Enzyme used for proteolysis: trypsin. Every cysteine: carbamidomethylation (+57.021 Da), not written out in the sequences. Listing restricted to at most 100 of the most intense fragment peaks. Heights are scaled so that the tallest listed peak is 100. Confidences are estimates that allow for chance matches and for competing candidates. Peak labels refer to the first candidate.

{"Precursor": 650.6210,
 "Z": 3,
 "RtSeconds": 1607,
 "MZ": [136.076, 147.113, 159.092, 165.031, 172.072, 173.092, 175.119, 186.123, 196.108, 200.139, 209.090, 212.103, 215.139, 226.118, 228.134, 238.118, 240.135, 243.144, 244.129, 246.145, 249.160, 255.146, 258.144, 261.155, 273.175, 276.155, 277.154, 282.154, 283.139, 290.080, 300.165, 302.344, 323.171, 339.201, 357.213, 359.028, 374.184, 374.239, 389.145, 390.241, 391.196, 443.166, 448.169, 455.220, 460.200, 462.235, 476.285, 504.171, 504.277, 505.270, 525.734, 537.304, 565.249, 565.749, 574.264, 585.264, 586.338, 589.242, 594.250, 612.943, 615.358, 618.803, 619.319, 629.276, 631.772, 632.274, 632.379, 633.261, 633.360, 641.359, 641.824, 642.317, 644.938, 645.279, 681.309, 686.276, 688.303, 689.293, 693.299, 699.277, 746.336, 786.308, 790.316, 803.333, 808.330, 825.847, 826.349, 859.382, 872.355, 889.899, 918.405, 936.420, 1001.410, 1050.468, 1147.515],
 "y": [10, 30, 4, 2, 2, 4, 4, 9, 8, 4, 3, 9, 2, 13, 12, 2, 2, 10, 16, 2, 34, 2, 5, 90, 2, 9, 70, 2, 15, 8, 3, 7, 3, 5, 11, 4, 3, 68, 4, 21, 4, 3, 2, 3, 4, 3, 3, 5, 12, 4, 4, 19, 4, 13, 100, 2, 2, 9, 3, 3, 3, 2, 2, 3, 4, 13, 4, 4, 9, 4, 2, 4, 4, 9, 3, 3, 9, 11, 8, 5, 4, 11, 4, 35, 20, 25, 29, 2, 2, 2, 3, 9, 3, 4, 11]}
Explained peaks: y1 147.113, W immonium 159.092, b2 172.072, y2-H2O 258.144, y2 276.155, b3-H2O 282.154, b3-NH3 283.139, b3 300.165, int. CEV 389.145, b4-NH3 443.166, b4 460.200, y3 462.235, int. CEVD 504.171, y8++ 525.734, y9-H2O++ 565.249, y9-NH3++ 565.749, y9++ 574.264, b5 589.242, b11++ 629.276, y10++ 631.772, precursor-NH3+++ 644.938, y11++ 681.309, b6 688.303, y5 693.299, b7-NH3 786.308, y6-H2O 790.316, b7 803.333, y6 808.330, y13++ 825.847, y13++ isotope 826.349, y14++ 889.899, y15++ 918.405, y7 936.420, y8 1050.468, y9 1147.515
Putative IDs:
- NGKCEVDPNKDCAWEK - 0.99
Modifications: only the fixed ones
Chemical formula: C80H124N24O29S2
Precursor error: +0.2 ppm
Matched intensity: 41%
Bonds covered: 14 of 15
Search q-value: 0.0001
Order taken from the database: C12-A13